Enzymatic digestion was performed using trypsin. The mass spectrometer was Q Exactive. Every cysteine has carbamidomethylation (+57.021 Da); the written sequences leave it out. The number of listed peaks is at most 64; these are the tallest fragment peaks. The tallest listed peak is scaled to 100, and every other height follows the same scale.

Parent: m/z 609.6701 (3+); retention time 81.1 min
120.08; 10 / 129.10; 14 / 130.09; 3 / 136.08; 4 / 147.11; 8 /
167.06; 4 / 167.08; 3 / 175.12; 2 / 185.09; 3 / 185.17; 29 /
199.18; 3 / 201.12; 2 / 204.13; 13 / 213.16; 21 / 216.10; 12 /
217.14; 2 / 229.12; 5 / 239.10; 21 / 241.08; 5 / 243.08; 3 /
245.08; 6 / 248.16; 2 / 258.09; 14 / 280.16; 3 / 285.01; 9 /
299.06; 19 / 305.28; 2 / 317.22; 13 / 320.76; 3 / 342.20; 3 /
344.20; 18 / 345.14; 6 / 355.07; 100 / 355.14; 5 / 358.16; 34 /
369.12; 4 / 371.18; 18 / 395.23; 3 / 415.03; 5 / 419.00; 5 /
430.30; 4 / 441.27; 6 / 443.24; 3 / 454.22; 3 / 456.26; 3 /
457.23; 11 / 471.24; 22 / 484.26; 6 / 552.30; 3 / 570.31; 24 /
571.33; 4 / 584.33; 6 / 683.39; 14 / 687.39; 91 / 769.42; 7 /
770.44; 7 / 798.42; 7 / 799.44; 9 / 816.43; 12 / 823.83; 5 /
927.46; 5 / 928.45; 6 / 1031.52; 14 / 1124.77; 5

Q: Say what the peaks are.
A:
147.11: y1 +K
204.13: y2 +G
317.22: y3 +L
430.30: y4 +I
687.39: y6 +PC
344.20: y6 2+
816.43: y7 +E
1031.52: y9 +SQ
213.16: b2 +VI
441.27: b4 +ID
570.31: b5 +E
683.39: b6 +I
129.10: y1-H2O
130.09: y1-NH3
798.42: y7-H2O
927.46: y8-NH3
552.30: b5-H2O
185.17: a2
342.20: internal-IID
345.14: internal-SQE
358.16: internal-IDE
371.18: internal-PCI
471.24: internal-IIDE
484.26: internal-PCIL

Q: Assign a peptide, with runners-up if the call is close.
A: VIIDEIISQEPCILGK [99%]

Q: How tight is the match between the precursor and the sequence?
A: The calculated m/z comes out at 609.6693, for an error of +1.4 ppm.

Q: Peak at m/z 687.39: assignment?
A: The ion y6 accounts for m/z 687.39: the last 6 residues (PCILGK), charge 1+.

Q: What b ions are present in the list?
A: b2, b4, b5 and b6.